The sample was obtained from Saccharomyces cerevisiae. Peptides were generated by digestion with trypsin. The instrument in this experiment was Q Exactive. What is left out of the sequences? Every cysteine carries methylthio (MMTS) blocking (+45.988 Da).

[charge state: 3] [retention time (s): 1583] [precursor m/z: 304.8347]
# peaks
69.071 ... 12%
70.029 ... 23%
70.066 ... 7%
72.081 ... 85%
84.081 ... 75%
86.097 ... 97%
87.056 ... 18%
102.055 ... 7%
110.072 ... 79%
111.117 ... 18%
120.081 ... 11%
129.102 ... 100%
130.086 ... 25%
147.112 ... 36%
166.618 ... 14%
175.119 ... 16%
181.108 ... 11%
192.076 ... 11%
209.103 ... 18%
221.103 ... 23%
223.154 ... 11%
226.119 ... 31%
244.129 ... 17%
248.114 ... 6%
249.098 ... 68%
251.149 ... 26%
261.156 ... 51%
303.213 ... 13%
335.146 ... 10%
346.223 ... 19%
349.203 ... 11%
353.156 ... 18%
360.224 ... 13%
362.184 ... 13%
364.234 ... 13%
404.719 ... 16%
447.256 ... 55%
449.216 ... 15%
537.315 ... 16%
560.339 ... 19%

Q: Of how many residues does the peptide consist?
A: The peptide has 8 residues.

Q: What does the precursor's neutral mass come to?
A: In daltons, 911.482, from (m/z − 1.00728) × 3.

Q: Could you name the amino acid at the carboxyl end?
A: It is lysine (K).

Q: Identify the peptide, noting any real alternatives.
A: SQHISVNK
Conf.: 99%
Other contenders: none

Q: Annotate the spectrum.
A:
y1	147.112
y2	261.156
y3	360.224
y4	447.256
y5	560.339
y6++	349.203
b3	353.156
y1-H2O	129.102
y1-NH3	130.086
y2-NH3	244.129
y7-NH3++	404.719
b3-H2O	335.146
b4-NH3	449.216
internal-HI-CO	223.154
internal-HI	251.149
immonium V	72.081
immonium K-NH3	84.081
immonium L/I	86.097
immonium N	87.056
immonium H	110.072